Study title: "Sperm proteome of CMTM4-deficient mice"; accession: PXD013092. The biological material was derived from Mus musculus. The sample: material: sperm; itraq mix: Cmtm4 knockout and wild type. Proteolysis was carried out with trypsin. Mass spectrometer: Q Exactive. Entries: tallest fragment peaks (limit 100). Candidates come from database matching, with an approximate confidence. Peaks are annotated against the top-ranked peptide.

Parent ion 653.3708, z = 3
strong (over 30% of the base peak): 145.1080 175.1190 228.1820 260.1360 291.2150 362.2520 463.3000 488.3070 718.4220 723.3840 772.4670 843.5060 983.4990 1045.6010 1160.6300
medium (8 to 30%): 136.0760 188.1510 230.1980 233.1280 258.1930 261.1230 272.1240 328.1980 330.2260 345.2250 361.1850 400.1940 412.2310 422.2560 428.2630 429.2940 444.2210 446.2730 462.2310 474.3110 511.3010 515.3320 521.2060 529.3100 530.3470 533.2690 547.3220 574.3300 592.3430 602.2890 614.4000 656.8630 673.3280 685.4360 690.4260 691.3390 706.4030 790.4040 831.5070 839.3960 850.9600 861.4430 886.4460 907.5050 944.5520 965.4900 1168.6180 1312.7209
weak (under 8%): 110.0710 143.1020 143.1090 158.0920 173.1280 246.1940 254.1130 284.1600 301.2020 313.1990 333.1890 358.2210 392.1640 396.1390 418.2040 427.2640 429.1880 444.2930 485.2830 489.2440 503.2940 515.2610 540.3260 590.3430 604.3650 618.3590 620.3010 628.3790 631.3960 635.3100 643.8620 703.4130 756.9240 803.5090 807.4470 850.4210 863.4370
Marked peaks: 291.2150 [y1 +K[iTRAQ4plex]], 362.2520 [y2 +A], 463.3000 [y3 +T], 592.3430 [y4 +E], 723.3840 [y5 +M], 886.4460 [y6 +Y], 983.4990 [y7 +P], 1312.7209 [y9 +GK[iTRAQ4plex]], 656.8630 [y9 2+], 706.4030 [y10 2+ +V], 756.9240 [y11 2+ +T], 807.4470 [y12 2+ +T], 850.9600 [y13 2+ +S], 258.1930 [b1 +[iTRAQ4plex]-I], 345.2250 [b2 +S], 446.2730 [b3 +T], 547.3220 [b4 +T], 703.4130 [b6 +VG], 488.3070 [b7 2+ +K[iTRAQ4plex]], 574.3300 [y4-H2O], 965.4900 [y7-H2O], 428.2630 [b3-H2O], 529.3100 [b4-H2O], 628.3790 [b5-H2O], 230.1980 [a1], 392.1640 [internal PYM], 429.2940 [internal VGK[iTRAQ4plex]], 521.2060 [internal PYME], 590.3430 [internal GK[iTRAQ4plex]PY], 136.0760 [immonium Y], 145.1080 [tag ion]
Assignment: [iTRAQ4plex]-ISTTVGK[iTRAQ4plex]PYMETAK[iTRAQ4plex]
Assignment confidence: 0.99
PTMs: an iTRAQ 4-plex tag on the N-terminus, an iTRAQ 4-plex tag on K7 and an iTRAQ 4-plex tag on K14 | Chemical formula: C79[13C]9H148N19[15N]3O25S | Mass error: -0.7 ppm | Cleavages seen: 13 of 13 | Protein's organism: Mus musculus | Order taken from the database: none